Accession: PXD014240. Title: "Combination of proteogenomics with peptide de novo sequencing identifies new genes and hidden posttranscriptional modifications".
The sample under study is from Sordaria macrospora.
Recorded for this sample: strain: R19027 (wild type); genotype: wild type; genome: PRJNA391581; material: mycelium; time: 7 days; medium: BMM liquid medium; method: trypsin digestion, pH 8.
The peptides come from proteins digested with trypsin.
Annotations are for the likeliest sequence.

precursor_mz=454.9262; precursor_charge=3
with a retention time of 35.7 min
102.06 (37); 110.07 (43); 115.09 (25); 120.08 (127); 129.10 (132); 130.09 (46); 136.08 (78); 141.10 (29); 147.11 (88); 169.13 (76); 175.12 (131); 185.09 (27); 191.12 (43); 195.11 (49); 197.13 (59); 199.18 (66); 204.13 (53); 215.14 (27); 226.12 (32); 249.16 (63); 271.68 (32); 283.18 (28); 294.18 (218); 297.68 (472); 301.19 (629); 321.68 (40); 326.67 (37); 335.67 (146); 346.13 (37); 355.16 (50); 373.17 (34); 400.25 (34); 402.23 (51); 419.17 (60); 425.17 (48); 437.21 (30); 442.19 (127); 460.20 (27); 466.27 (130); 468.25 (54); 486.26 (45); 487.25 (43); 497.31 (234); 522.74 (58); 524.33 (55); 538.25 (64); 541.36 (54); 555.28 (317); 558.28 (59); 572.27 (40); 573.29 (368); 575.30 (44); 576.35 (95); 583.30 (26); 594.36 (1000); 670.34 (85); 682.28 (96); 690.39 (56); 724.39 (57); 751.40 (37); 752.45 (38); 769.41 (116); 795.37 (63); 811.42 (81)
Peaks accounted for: [(594.36, "y6"), (301.19, "y3"), (297.68, "y6^2+"), (573.29, "b5"), (555.28, "b5-H2O"), (497.31, "y5"), (294.18, "int. PVP"), (335.67, "b6^2+"), (129.10, "y1-H2O"), (769.41, "b7"), (147.11, "y1"), (670.34, "b6"), (169.13, "int. PV-CO"), (249.16, "y5^2+"), (197.13, "int. PV"), (468.25, "b4-H2O"), (204.13, "y2"), (355.16, "b3-H2O"), (195.11, "int. PP"), (130.09, "y1-NH3"), (486.26, "b4"), (326.67, "b6-H2O^2+"), (751.40, "b7-H2O"), (102.06, "Imm-E"), (373.17, "b3"), (400.25, "y4"), (226.12, "b2-H2O"), (283.18, "y3-H2O"), (185.09, "int. SP")]
Putative IDs:
* DKELSPVPPVPGK, 99%
Elemental formula: C62H103N15O19
Calculated monoisotopic mass: 1361.7555 Da
Mass error: +1.0 ppm
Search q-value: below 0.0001
Organism: Sordaria macrospora
Precursor neutral mass: 1361.757 Da